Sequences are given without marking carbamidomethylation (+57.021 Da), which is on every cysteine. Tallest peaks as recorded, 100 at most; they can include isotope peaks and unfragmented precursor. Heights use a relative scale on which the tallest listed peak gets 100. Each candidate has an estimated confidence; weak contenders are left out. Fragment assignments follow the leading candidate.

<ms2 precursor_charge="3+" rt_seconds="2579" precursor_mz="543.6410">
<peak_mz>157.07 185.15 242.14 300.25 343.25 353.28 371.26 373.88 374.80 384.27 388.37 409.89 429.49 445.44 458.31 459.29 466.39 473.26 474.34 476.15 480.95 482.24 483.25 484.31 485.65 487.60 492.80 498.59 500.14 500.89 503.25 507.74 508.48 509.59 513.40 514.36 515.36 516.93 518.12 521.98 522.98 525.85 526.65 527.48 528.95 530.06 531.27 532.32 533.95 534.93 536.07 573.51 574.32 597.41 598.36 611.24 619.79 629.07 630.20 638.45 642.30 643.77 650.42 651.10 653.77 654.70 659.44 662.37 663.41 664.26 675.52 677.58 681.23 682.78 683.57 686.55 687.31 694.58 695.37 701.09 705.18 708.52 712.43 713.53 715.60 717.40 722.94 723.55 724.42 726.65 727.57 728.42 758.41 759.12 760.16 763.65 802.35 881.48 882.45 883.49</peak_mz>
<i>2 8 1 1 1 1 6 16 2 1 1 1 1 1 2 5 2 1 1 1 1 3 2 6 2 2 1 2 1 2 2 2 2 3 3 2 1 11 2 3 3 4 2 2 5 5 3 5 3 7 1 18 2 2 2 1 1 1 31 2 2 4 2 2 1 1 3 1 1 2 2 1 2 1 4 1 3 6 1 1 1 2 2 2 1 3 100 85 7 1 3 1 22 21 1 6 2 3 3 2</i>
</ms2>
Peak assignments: 722.94 is y15++; 630.20 is y13++ or y7; 758.41 is y16++; 573.51 is y6 or y12++; 516.93 is y11++; 185.15 is b2; 484.31 is b5; 459.29 is y10++; 528.95 is b11++; 157.07 is a2
Call: LAGELLDASEGKGAAVK (99%)
Calculated monoisotopic mass: 1627.8781 Da | Mass error: +14.1 ppm | Share of listed intensity explained: 40% | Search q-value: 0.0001 | Precursor neutral mass: 1627.901 Da | Stretches of unproven order: G3-L5, A8-G11, K12-K17

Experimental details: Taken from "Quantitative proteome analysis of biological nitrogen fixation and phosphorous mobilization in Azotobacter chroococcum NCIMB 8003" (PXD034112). Sample conditions: organism: Azotobacter chroococcum; strain: NCIMB 8003; material: cells. The digestion used trypsin. Mass spectrometer Orbitrap Fusion, fragmentation CID. Low-resolution MS/MS; allow 0.5 m/z on fragment masses.